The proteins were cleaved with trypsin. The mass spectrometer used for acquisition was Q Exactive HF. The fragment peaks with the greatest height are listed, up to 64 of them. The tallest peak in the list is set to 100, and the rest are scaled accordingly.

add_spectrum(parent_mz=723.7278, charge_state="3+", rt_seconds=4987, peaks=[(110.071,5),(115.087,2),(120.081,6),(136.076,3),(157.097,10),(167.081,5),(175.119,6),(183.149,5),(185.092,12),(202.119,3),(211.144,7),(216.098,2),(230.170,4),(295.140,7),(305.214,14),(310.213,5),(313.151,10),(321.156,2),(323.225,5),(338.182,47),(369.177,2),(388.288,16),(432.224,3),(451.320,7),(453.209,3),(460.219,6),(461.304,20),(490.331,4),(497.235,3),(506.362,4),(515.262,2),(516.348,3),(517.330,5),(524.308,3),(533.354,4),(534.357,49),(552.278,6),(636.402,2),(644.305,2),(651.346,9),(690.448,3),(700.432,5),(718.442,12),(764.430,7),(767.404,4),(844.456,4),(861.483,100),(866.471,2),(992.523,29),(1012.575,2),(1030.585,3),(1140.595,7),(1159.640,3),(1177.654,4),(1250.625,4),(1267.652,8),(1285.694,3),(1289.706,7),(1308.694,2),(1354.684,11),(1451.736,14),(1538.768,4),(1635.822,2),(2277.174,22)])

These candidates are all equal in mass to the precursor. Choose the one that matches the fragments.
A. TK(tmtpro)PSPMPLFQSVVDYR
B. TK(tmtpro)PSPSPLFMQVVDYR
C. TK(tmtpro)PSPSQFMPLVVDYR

C: TK(tmtpro)PSPSQFMPLVVDYR. Matched b and y ions by option: 11 for A, 12 for B and 18 for C.

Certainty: high, 99%
Marked peaks: 120.081: imm(F); 136.076: imm(Y); 157.097: int(PS-CO); 167.081: int(PS-H2O); 175.119: y1; 183.149: int(PL-CO); 185.092: int(PS); 211.144: int(PL); 216.098: int(SQ); 295.140: int(PSQ-H2O); 305.214: whole tag; 310.213: int(PLV); 313.151: int(PSQ); 321.156: y2-NH3; 338.182: y2; 369.177: int(PSPS); 453.209: y3; 460.219: int(PSQF); 497.235: int(PSPSQ); 506.362: a2; 516.348: b2-H2O; 517.330: b2-NH3; 524.308: int(PLVVD); 534.357: b2; 552.278: y4; 644.305: int(PSPSQF); 651.346: y5; 690.448: a4; 700.432: b4-H2O; 718.442: b4; 764.430: y6; 844.456: y7-NH3; 861.483: y7; 992.523: y8; 1012.575: b7-H2O; 1030.585: b7; 1159.640: b8-H2O; 1177.654: b8; 1250.625: y10-NH3; 1267.652: y10; 1308.694: b9; 1354.684: y11; 1451.736: y12; 1538.768: y13; 1635.822: y14